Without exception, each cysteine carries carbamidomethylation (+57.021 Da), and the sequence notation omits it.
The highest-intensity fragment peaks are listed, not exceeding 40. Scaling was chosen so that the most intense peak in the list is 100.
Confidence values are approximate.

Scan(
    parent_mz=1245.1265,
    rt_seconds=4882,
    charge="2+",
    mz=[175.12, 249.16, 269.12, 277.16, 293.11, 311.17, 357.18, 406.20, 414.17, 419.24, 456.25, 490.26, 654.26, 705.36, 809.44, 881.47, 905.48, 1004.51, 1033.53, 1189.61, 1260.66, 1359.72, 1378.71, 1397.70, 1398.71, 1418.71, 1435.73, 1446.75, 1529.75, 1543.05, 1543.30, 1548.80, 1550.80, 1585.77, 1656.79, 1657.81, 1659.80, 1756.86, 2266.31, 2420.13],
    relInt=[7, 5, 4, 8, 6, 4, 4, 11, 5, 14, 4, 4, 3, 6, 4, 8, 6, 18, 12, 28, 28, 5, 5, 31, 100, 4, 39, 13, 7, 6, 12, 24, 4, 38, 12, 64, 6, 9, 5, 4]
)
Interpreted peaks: 175.12 y1, 249.16 a2, 277.16 b2, 406.20 b3, 419.24 y3, 809.44 y6, 1033.53 y18-H2O^2, 1397.70 y11, 1585.77 y13, 1656.79 y14
Best candidate: IYELSQVAGMPFCIAYQVPFR
Match confidence: 90%
Competing matches: -
Elemental formula: C116H173N27O30S2
Mass error: +4.1 ppm
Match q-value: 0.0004
Protein: Lysine--tRNA ligase (lysS, A0AAE6IV12)
Protein positions: 363-383
Observed mass: 2488.238 Da
Further peaks fit a co-eluting peptide: NNNAQEATVIGGGFIGLEMAENLK (2+, m/z 1245.62): 414.17 b4, 705.36 y6, 1004.51 y9, 1378.71 y13, 1435.73 y14

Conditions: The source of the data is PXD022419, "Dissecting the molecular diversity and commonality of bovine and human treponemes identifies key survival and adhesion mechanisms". Recorded for this sample: organism: Treponema phagedenis; material: cell pellet. Enzyme used for proteolysis: trypsin. MS/MS acquired on Q Exactive.